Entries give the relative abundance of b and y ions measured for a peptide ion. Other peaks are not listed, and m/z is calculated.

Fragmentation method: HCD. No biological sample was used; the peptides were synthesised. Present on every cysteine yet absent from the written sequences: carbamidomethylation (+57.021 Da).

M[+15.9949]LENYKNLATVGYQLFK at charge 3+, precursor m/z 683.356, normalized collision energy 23
147.113 7 y1
261.127 14 b2
294.181 8 y2
390.169 8 b3
407.265 2 y3
427.742 15 y7²⁺
455.210 6 b7²⁺
478.266 18 y8²⁺
504.212 2 b4
511.752 29 b8²⁺
513.785 5 y9²⁺
535.324 5 y4
547.271 34 b9²⁺
597.795 32 b10²⁺
647.329 11 b11²⁺
667.276 17 b5
675.840 10 b12²⁺
691.396 3 y12²⁺
698.387 17 y5
755.409 100 y6
757.371 2 b13²⁺
772.927 6 y13²⁺
821.401 6 b14²⁺
829.949 14 y14²⁺
854.477 49 y7
877.943 7 b15²⁺
894.470 38 y15²⁺
909.413 10 b7
951.012 6 y16²⁺
951.477 6 b16²⁺
955.525 82 y8
1022.498 6 b8
1026.562 24 y9
1093.535 15 b9
1194.582 7 b10

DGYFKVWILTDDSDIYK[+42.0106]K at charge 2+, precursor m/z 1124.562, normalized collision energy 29
317.218 46 y2
336.119 89 b3
480.282 43 y3
483.187 36 b4
593.366 22 y4
611.282 11 b5
710.351 100 b6
795.425 29 y6
883.472 24 y14²⁺
896.430 31 b7
910.452 23 y7
957.006 13 y15²⁺
1009.514 29 b8
1025.479 27 y8
1067.049 7 y17²⁺
1122.598 11 b9
1126.526 54 y9
1239.610 96 y10
1352.694 49 y11
1538.774 93 y12
1637.842 31 y13

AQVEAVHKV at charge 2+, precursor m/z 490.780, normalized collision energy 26
200.103 81 b2
246.181 11 y2
299.171 14 b3
383.240 15 y3
391.232 10 y7²⁺
428.214 3 b4
432.240 3 b8²⁺
455.261 10 y8²⁺
482.309 5 y4
499.251 4 b5
553.346 13 y5
598.320 3 b6
682.388 47 y6
735.378 5 b7
781.457 100 y7

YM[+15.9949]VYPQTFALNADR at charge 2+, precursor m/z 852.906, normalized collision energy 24
175.119 2 y1
290.146 1 y2
311.106 36 b2
361.183 2 y3
410.174 51 b3
475.226 4 y4
566.791 10 y10²⁺
573.238 23 b4
588.310 3 y5
648.323 8 y11²⁺
659.347 5 y6
771.375 1 y13²⁺
806.416 4 y7
907.463 5 y8
1035.522 2 y9
1046.465 1 b8
1132.575 100 y10
1295.638 20 y11
1394.706 17 y12

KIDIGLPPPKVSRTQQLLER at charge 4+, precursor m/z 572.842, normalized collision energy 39
175.119 42 y1
242.186 3 b2
304.162 2 y2
357.213 5 b3
417.246 2 y3
485.619 11 y12³⁺
517.970 28 y13³⁺
527.319 13 b5
530.330 2 y4
550.321 13 y14³⁺
565.817 6 y9²⁺
615.352 18 y10²⁺
623.382 5 b12²⁺
640.403 41 b6
658.388 3 y5
679.399 18 y11²⁺
727.926 100 y12²⁺
776.452 69 y13²⁺
815.986 3 b15²⁺
824.978 61 y14²⁺
887.495 4 y7
910.031 9 y16²⁺

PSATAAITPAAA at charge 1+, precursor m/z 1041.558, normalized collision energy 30
185.092 5 b2
256.129 13 b3
329.182 26 y4
357.177 23 b4
428.214 23 b5
430.230 14 y5
499.251 100 b6
612.335 40 b7
713.383 27 b8

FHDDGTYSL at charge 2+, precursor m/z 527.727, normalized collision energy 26
110.071 2 imm(H)
132.102 52 y1
219.134 100 y2
285.135 12 b2
337.132 1 b6²⁺
382.197 4 y3
400.162 4 b3
418.664 2 b7²⁺
462.180 14 b8²⁺
515.188 5 b4
572.210 5 b5
673.258 46 b6
836.321 84 b7
923.353 47 b8

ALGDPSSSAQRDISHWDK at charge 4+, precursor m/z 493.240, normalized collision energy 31
147.113 14 y1
185.128 21 b2
242.150 5 b3
262.140 6 y2
357.177 3 b4
448.219 8 y3
538.594 100 y14³⁺
576.936 2 y15³⁺
585.278 5 y4
592.794 2 y9²⁺
628.294 6 b7
671.829 9 y11²⁺
672.310 9 y5
715.345 35 y12²⁺
758.861 50 y13²⁺
785.394 2 y6
807.387 32 y14²⁺
893.411 2 y16²⁺

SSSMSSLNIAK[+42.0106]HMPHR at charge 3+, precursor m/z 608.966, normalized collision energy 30
175.071 23 b2
175.119 19 y1
262.103 5 b3
409.231 39 y3
424.221 4 y6²⁺
459.740 6 y7²⁺
516.282 4 y8²⁺
540.271 15 y4
573.303 21 y9²⁺
629.846 16 y10²⁺
673.362 33 y11²⁺
677.330 25 y5
716.878 100 y12²⁺
782.398 49 y13²⁺
825.914 70 y14²⁺
847.436 15 y6
918.473 28 y7
1031.557 4 y8
1145.600 6 y9

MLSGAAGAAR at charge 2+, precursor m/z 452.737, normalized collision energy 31
175.119 4 y1
245.132 13 b2
332.164 2 b3
374.215 9 y4
445.252 14 y5
516.289 5 y6
573.310 18 y7
660.342 100 y8
773.426 13 y9

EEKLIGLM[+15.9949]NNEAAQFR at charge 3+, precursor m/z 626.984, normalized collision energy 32
175.119 16 y1
259.092 3 b2
322.187 23 y2
387.187 5 b3
450.246 28 y3
500.271 19 b4
521.283 65 y4
548.746 2 y9²⁺
592.320 100 y5
613.356 15 b5
670.377 5 b6
721.363 42 y6
783.461 9 b7
835.406 20 y7
949.449 30 y8
1096.484 1 y9

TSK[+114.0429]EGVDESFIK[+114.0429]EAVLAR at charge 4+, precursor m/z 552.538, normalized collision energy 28
175.119 17 y1
180.124 5 y3²⁺
189.087 16 b2
229.658 5 y4²⁺
246.156 32 y2
265.176 1 y5²⁺
358.682 5 b6²⁺
359.240 100 y3
416.196 9 b7²⁺
431.225 8 b3
450.767 38 y7²⁺
458.309 71 y4
480.717 7 b8²⁺
507.309 38 y8²⁺
517.255 2 b12³⁺
524.233 5 b9²⁺
529.346 64 y5
560.267 11 b4
580.843 25 y9²⁺
597.767 3 b10²⁺
617.289 9 b5
624.359 35 y10²⁺
654.309 6 b11²⁺
658.388 67 y6
673.688 7 y16³⁺
688.880 13 y11²⁺
702.699 4 y17³⁺
716.357 25 b6
746.394 31 y12²⁺
775.378 5 b12²⁺
824.439 5 y14²⁺
831.384 14 b7
839.900 4 b13²⁺
875.418 10 b14²⁺
900.526 32 y7
960.427 8 b8
1013.610 11 y8
1047.459 7 b9
1160.679 3 y9
1194.527 10 b10
1307.611 5 b11

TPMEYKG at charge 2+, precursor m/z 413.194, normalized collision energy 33
199.108 14 b2
204.134 40 y2
314.144 1 y5²⁺
330.148 6 b3
362.670 100 y6²⁺
367.198 45 y3
459.191 9 b4
496.240 28 y4
627.281 62 y5
724.333 16 y6

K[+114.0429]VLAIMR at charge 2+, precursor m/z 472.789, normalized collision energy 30
175.119 7 y1
306.159 10 y2
342.214 9 b2
419.243 8 y3
455.298 6 b3
490.281 29 y4
526.335 3 b4
603.365 100 y5
639.419 2 b5
702.433 22 y6